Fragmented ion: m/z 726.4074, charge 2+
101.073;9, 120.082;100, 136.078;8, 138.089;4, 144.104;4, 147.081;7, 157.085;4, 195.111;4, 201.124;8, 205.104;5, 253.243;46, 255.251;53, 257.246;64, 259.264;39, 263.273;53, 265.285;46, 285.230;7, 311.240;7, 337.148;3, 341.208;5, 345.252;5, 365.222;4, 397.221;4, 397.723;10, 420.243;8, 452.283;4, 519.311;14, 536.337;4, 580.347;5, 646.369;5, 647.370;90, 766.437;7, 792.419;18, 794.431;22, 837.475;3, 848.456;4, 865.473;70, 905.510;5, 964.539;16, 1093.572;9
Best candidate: [TMTpro]-DVQFAVEQVL
Conf.: very high, 99%
Runners-up: -
Molecular formula: C60[13C]7H107N13[15N]2O20; Cleavages seen: 7 of 9; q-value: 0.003; From protein: Acylamino-acid-releasing enzyme (Apeh, G3H8F2); Residues: 562-571; Measured neutral mass: 1450.800 Da; Termini: one end was not made by the enzyme
Assigned peaks: 120.08 = immonium F, 420.24 = b1, 519.31 = b2, 647.37 = b3, 766.44 = a4, 794.43 = b4, 837.48 = a5, 848.46 = b5-NH3, 865.47 = b5, 964.54 = b6, 1093.57 = b7

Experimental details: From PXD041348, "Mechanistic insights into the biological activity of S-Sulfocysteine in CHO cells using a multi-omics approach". The analysed material came from Cricetulus griseus. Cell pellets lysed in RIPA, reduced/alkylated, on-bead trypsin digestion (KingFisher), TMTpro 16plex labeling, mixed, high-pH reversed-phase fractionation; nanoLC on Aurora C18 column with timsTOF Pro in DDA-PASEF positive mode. Sample conditions: run type: fraction series; strain: CHO-K1 GS; material: cells; extract: tryptic peptides, high pH reversed-phase fraction; fraction: fraction 2. The digestion used trypsin. Spectra were acquired on timsTOF Pro.